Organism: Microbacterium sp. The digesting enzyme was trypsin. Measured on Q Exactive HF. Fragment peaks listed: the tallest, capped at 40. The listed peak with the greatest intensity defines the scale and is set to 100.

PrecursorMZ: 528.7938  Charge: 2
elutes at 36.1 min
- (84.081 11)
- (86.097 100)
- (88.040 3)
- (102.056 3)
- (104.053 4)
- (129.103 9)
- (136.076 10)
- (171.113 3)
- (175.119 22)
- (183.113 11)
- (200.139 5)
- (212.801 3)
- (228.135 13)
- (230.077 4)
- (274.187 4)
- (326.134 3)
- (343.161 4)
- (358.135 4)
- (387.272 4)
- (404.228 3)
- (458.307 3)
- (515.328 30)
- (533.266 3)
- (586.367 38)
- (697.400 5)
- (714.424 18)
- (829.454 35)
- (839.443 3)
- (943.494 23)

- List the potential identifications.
  INDQAGALVR (prob. 0.99)

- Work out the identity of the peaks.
  imm. L/I at 86.097, imm. D at 88.040, y1 at 175.119, a2 at 200.139, b2 at 228.135, int. ND at 230.077, y2 at 274.187, b3-NH3 at 326.134, b3 at 343.161, int. NDQ at 358.135, y3 at 387.272, y4 at 458.307, y5 at 515.328, y6 at 586.367, y7-NH3 at 697.400, y7 at 714.424, y8 at 829.454, y9 at 943.494